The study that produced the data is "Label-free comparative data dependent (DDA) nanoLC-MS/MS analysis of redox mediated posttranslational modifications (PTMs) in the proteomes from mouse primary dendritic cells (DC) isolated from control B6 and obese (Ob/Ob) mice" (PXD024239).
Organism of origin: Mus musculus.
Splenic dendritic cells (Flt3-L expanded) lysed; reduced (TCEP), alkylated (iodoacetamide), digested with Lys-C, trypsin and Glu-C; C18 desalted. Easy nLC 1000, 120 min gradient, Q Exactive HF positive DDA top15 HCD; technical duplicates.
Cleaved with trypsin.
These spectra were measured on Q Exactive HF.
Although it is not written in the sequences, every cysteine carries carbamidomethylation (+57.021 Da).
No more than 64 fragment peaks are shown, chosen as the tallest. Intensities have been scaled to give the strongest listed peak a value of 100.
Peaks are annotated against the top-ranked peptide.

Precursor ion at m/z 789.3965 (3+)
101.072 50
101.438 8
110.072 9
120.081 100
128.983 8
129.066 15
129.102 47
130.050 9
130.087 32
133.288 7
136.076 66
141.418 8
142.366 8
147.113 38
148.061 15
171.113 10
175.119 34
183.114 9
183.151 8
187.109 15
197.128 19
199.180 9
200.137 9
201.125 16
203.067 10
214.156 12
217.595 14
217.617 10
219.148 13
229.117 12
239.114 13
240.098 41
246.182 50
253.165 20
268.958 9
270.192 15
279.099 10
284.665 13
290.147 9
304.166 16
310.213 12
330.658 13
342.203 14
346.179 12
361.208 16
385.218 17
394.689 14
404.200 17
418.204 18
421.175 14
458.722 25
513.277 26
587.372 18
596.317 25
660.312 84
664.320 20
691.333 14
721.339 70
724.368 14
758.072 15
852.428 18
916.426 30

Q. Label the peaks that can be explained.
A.
mz,ion
147.113,y1+ +K
246.182,y2+ +V
361.208,y3+ +D
587.372,y5+ +LL
270.192,b2+ +IR
385.218,b3+ +D
513.277,b4+ +Q
660.312,b5+ +M(+15.99)
330.658,b5++
394.689,b6++ +Q
916.426,b7+ +Q
458.722,b7++
129.102,y1-H2O+
130.087,y1-NH3+
253.165,b2-NH3+
596.317,b5-CH4SO+
724.368,b6-CH4SO+
852.428,b7-CH4SO+
342.203,int. LLD
101.072,immonium Q
136.076,immonium Y

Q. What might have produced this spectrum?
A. IRDQM(+15.99)QQQLSDYEQLLDVK
How sure: near certain

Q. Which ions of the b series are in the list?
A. b2, b3, b4, b5, b6 and b7.

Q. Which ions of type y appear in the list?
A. y1, y2, y3 and y5.